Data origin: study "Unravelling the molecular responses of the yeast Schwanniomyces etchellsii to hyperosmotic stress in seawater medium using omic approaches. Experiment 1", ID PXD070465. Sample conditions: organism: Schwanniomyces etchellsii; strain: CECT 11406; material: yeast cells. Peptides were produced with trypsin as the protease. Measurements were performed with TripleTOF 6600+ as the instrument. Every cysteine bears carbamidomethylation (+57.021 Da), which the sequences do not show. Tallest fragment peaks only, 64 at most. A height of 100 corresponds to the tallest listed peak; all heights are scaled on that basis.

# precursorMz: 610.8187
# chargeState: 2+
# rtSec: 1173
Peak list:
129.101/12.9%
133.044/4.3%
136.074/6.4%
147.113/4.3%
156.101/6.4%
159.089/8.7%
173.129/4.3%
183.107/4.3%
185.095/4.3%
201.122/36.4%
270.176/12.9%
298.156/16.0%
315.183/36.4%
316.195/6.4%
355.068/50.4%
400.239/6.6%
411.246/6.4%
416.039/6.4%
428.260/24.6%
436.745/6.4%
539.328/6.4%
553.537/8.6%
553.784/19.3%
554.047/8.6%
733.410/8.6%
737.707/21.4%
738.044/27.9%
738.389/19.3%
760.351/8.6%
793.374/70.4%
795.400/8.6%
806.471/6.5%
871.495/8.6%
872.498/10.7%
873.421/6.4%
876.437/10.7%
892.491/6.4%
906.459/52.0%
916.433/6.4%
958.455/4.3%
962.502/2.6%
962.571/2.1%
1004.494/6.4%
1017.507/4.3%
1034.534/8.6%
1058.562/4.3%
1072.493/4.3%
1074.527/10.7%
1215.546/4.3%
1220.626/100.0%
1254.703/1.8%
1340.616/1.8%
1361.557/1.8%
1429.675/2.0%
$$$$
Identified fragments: y_1+ = 147.113, y_7+ = 793.374, y_8+ = 906.459, b_2+ = 315.183, b_9+ = 1074.527, y_1-H2O+ = 129.101, b_2-NH3+ = 298.156, p+ = 1220.626
Assignment: WKLPGSEFEK [strong]
Molecular formula: C58H85N13O16; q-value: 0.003; Neutral mass: 1219.623 Da; Residues whose order the peaks leave open: W1-K2, P4-E9